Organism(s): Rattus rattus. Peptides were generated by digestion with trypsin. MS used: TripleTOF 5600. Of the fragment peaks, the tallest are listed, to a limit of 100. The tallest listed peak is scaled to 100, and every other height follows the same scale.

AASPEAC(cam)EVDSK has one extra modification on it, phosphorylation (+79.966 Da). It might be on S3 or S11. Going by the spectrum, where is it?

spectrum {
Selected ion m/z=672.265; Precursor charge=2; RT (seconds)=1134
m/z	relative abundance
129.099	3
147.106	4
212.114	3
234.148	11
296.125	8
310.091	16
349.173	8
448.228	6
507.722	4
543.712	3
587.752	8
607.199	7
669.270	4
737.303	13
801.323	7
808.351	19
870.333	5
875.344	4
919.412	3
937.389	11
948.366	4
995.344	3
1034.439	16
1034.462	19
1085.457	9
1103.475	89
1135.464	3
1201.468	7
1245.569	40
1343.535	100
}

Fits S3, not S11: y6 at 737.303, y7 at 808.351 and y9 at 1034.439. The position is S3, as in AAS(ph)PEAC(cam)EVDSK.

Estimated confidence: 99%
Peak labels: 234.148 [y2], 349.173 [y3], 587.752 [y11-98(2+)], 669.270 [b7-98], 737.303 [y6], 808.351 [y7], 937.389 [y8], 995.344 [b9], 1034.439 [y9], 1103.475 [y10-98], 1201.468 [y10]